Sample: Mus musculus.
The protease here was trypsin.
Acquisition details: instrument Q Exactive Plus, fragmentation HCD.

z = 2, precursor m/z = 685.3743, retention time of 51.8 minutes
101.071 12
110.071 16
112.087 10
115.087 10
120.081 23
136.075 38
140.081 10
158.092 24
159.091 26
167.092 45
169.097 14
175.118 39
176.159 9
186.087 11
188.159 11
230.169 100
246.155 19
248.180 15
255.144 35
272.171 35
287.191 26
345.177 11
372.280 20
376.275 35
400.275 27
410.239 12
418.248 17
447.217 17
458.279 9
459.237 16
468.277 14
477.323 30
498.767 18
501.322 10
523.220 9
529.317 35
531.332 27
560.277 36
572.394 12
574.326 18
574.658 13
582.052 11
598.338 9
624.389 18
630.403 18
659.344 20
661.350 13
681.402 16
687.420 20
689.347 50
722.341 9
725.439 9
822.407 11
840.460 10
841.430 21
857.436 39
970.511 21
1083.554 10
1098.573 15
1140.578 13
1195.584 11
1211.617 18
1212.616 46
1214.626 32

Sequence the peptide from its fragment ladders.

The precursor m/z of 685.3743 at charge 2+ translates to a neutral mass of 1368.734 Da.

With water plus a proton (19.018) as the starting point, the y ladder from the C-terminus reads:
y1 175.118: +156.100 = R
y2 272.171: +97.053 = P
y(n) 681.402: +409.231 = an unresolved gap
y(n) 841.430: +160.028 = C(+57.02)
y(n) 1083.554: +242.124 = a gap, perhaps E + L/I
The gap from the last y ion to the whole peptide (MH+) is 286.19, which corresponds to G with the terminal +229.16

b series, N-terminal end first, starting from the mass of a proton (1.007):
b1 287.191: +286.184 = G with the terminal +229.16
b2 400.275: +113.084 = L/I
b3 529.317: +129.042 = E
b4 689.347: +160.030 = C(+57.02)
b6 857.436: +168.089 = a gap, perhaps A + P
b7 970.511: +113.075 = L/I
b8 1098.573: +128.062 = Q
What is left from the last b ion to MH+ less water: 253.16 = a gap, perhaps P + R

Result: (tmt)-GLEC(cam)<168.089>LQPR, incomplete where a mass is shown. L = Leu or Ile.

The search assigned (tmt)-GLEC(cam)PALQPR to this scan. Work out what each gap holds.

PA accounts for the 168.089 gap (calc. 168.090).
The whole peptide comes to 1368.739 Da, against 1368.734 measured.

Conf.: firm
Identified fragments: 175.118 (y1) | 272.171 (y2) | 681.402 (y6) | 841.430 (y7) | 1083.554 (y9) | 287.191 (b1) | 400.275 (b2) | 529.317 (b3) | 689.347 (b4) | 857.436 (b6) | 970.511 (b7) | 1098.573 (b8) | 158.092 (y1-17) | 255.144 (y2-17) | 372.280 (a2) | 501.322 (a3) | 661.350 (a4) | 410.239 (int. PALQ) | 101.071 (imm(Q)) | 112.087 (imm(R-17)) | 230.169 (intact tag)